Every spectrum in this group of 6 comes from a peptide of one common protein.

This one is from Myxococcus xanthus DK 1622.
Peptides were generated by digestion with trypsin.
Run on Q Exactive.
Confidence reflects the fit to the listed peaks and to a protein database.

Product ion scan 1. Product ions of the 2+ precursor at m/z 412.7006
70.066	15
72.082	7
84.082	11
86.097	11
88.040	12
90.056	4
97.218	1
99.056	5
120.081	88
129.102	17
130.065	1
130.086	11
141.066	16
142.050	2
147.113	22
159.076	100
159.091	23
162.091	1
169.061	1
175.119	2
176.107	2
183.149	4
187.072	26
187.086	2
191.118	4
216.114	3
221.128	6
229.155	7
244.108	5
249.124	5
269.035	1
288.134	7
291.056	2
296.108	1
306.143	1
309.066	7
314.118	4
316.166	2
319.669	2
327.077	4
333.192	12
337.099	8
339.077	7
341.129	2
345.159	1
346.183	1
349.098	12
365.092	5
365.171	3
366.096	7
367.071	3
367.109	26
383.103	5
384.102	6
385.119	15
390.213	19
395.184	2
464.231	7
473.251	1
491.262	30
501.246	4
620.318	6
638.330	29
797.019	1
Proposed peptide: DAFTGWK
Posterior probability: 99%
Alternatives: none found
Ion assignments:
m/z 159.076: a2+
m/z 120.081: F immonium
m/z 491.262: y4+
m/z 638.330: y5+
m/z 187.072: b2+
m/z 159.091: W immonium
m/z 147.113: y1+
m/z 390.213: y3+
m/z 129.102: y1-H2O+
m/z 88.040: a1+
m/z 333.192: y2+
m/z 130.086: y1-NH3+
m/z 84.082: K-NH3 immonium
m/z 221.128: int FT-CO
m/z 620.318: y5-H2O+
m/z 244.108: int GW
m/z 249.124: int FT
m/z 216.114: int GW-CO
m/z 316.166: y2-NH3+
m/z 319.669: y5++
m/z 346.183: y6-H2O++
m/z 169.061: b2-H2O+
m/z 473.251: y4-H2O+
m/z 345.159: int TGW
m/z 306.143: a3+

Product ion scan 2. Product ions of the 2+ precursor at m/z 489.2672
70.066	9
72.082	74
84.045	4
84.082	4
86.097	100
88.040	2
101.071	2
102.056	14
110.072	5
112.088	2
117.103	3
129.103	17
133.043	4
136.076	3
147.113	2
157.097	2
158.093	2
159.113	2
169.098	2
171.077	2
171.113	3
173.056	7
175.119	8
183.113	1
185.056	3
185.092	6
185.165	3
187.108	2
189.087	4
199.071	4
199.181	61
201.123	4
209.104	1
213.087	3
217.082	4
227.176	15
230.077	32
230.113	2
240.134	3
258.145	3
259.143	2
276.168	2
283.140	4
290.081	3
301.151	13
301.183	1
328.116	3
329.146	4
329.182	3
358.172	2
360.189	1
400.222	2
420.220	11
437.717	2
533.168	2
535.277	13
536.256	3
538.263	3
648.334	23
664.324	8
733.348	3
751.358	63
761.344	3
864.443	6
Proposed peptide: LLSEGTTTR
Posterior probability: 99%
Alternatives: none found
Ion assignments:
m/z 86.097: L/I immonium
m/z 751.358: y7+
m/z 199.181: a2+
m/z 227.176: b2+
m/z 102.056: E immonium
m/z 175.119: y1+
m/z 664.324: y6+
m/z 864.443: y8+
m/z 199.071: int SE-H2O
m/z 201.123: int LS
m/z 84.045: E-H2O immonium
m/z 217.082: int SE
m/z 189.087: int SE-CO
m/z 733.348: y7-H2O+
m/z 158.093: y1-NH3+
m/z 259.143: y2-NH3+
m/z 112.088: R-NH3 immonium
m/z 276.168: y2+
m/z 183.113: int LS-H2O
m/z 360.189: y3-NH3+

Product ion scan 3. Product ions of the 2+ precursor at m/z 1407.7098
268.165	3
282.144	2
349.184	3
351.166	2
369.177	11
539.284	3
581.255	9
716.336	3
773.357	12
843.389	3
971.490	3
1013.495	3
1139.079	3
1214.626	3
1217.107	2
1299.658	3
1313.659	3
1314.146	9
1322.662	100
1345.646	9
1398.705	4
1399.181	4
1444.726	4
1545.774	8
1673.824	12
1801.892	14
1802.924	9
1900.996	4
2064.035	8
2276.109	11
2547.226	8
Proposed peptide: GLPPSSPDYVKQTVMNTLLGGYFSSR
Posterior probability: 99%
Alternatives: none found
Ion assignments:
m/z 1322.662: y24++
m/z 1801.892: y16+
m/z 773.357: y7+
m/z 1673.824: y15+
m/z 369.177: int PPSS
m/z 2276.109: y20+
m/z 581.255: int PPSSPD
m/z 1314.146: y24-NH3++
m/z 1345.646: y12+
m/z 2064.035: y18+
m/z 2547.226: y23+
m/z 1545.774: y14+
m/z 1399.181: precursor-NH3++
m/z 1444.726: y13+
m/z 1398.705: precursor-H2O++
m/z 1900.996: y17+
m/z 1214.626: y11+
m/z 349.184: y3+
m/z 716.336: y6+
m/z 1313.659: y24-H2O++
m/z 539.284: b6+
m/z 1013.495: b10+
m/z 268.165: b3+
m/z 1217.107: y22-NH3++
m/z 282.144: int PPS

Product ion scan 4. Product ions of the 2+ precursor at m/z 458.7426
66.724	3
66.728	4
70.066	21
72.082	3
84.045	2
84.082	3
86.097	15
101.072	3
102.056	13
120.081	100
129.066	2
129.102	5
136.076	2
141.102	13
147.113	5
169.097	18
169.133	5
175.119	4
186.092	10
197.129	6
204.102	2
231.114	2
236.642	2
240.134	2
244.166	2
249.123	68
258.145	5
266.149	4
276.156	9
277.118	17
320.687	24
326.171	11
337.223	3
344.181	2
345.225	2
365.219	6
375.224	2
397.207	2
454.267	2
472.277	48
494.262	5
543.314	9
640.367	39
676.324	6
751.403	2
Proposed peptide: FEPAPVEK
Posterior probability: 99%
Alternatives: none found
Ion assignments:
m/z 120.081: F immonium
m/z 249.123: a2+
m/z 472.277: y4+
m/z 640.367: y6+
m/z 320.687: y6++
m/z 70.066: P immonium
m/z 169.097: int PA
m/z 277.118: b2+
m/z 141.102: int PA-CO
m/z 102.056: E immonium
m/z 326.171: int PVE
m/z 543.314: y5+
m/z 276.156: y2+
m/z 365.219: int PAPV
m/z 197.129: int PV
m/z 494.262: int PAPVE
m/z 258.145: y2-H2O+
m/z 169.133: int PV-CO
m/z 147.113: y1+
m/z 129.102: y1-H2O+
m/z 266.149: int PAP
m/z 72.082: V immonium
m/z 84.082: K-NH3 immonium
m/z 236.642: y4++
m/z 454.267: y4-H2O+
m/z 84.045: E-H2O immonium
m/z 375.224: y3+
m/z 751.403: y7-H2O+
m/z 397.207: int APVE

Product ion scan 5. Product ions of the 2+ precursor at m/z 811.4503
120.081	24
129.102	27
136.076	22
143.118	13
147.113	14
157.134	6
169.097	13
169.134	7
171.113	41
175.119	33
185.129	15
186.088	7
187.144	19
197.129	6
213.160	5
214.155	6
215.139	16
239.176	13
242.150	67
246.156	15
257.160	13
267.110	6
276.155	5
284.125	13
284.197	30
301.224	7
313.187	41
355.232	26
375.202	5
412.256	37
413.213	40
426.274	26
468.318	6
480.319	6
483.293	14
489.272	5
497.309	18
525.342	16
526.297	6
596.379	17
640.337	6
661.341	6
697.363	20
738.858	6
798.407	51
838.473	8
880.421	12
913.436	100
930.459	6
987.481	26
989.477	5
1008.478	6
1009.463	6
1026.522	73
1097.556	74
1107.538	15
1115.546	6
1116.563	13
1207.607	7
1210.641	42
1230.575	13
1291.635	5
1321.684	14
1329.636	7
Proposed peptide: VAIQLAIDTGNIHEK
Posterior probability: 99%
Alternatives: none found
Ion assignments:
m/z 913.436: y8+
m/z 1097.556: y10+
m/z 1026.522: y9+
m/z 242.150: int IQ
m/z 798.407: y7+
m/z 1210.641: y11+
m/z 171.113: b2+
m/z 313.187: int AIQ
m/z 413.213: y3+
m/z 412.256: b4+
m/z 284.197: b3+
m/z 129.102: y1-H2O+
m/z 355.232: int IQL
m/z 697.363: y6+
m/z 596.379: b6+
m/z 525.342: b5+
m/z 185.129: int AI
m/z 1321.684: y12-NH3+
m/z 147.113: y1+
m/z 143.118: a2+
m/z 267.110: int HE
m/z 526.297: y4+
m/z 157.134: int AI-CO
m/z 214.155: int IQ-CO
m/z 661.341: y12-NH3++
m/z 640.337: y5+
m/z 276.155: y2+

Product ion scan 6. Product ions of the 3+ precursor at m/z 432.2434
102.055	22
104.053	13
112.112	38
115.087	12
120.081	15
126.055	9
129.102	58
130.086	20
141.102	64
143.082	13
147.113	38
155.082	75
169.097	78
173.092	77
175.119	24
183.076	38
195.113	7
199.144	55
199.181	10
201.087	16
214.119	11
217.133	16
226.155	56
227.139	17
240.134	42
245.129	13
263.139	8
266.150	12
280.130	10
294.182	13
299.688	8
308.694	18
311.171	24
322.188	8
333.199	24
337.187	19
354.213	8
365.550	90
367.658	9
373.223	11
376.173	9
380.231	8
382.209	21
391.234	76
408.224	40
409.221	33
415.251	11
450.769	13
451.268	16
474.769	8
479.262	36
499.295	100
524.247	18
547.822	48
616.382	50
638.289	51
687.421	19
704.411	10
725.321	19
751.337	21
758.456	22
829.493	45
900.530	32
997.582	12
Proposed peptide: EAPPAAAAPKPFK
Posterior probability: 99%
Alternatives: none found
Ion assignments:
m/z 499.295: y10++
m/z 365.550: y11+++
m/z 173.092: a2+
m/z 391.234: y3+
m/z 129.102: y1-H2O+
m/z 616.382: y5+
m/z 547.822: y11++
m/z 829.493: y8+
m/z 240.134: int PAA
m/z 408.224: int PPAAA
m/z 183.076: b2-H2O+
m/z 147.113: y1+
m/z 479.262: int PPAAAA
m/z 900.530: y9+
m/z 311.171: int PAAA
m/z 333.199: y10+++
m/z 102.055: a1+
m/z 758.456: y7+
m/z 382.209: int PAAAA
m/z 130.086: y1-NH3+
m/z 337.187: int APPA
m/z 687.421: y6+
m/z 308.694: y5++
m/z 201.087: b2+
m/z 120.081: F immonium
m/z 294.182: y2+
m/z 450.769: y9++
m/z 997.582: y10+
m/z 266.150: int APP
m/z 415.251: y8++
m/z 214.119: int AAA
m/z 373.223: y3-H2O+
m/z 280.130: b3-H2O+

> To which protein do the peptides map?
Peptidase, M16 (Pitrilysin) family (MXAN_1624, Q1DBU7).

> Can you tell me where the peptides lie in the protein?
EAPPAAAAPKPFK (37-49), VAIQLAIDTGNIHEK (75-89), LLSEGTTTR (102-110), FEPAPVEK (242-249), DAFTGWK (253-259), GLPPSSPDYVKQTVMNTLLGGYFSSR (296-321).

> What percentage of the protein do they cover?
Of 473 residues, they cover 78 (16%).